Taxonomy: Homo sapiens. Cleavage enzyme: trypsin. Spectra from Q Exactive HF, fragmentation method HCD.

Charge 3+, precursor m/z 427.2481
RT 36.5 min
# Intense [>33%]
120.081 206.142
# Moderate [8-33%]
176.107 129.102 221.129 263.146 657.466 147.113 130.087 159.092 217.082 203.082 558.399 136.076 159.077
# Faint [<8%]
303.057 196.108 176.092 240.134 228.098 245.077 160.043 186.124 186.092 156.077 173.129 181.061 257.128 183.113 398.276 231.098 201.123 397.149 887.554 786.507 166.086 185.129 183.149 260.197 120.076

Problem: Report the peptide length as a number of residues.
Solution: 12 residues long.

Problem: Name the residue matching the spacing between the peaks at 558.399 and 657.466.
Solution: The spacing comes out at 99.067. That corresponds to valine (V), residue mass 99.068.

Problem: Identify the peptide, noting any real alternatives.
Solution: FTGSTEVGKLIK
Estimated probability: 99%

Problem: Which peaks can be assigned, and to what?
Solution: imm F (120.08) | y1-H2O (129.10) | y1-NH3 (130.09) | y1 (147.11) | a2 (221.13) | y2 (260.20) | int(VGKL) (398.28) | y5 (558.40) | y6 (657.47) | y7 (786.51) | y8 (887.55)

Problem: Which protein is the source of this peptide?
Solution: Aldehyde dehydrogenase 1A1 (ALDH1A1, P00352), residues 244 to 255.

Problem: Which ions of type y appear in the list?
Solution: y1, y2, y5, y6, y7 and y8.

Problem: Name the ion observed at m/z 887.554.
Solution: The annotation at m/z 887.554 is y8, which stands for the last 8 residues (TEVGKLIK), charge 1+.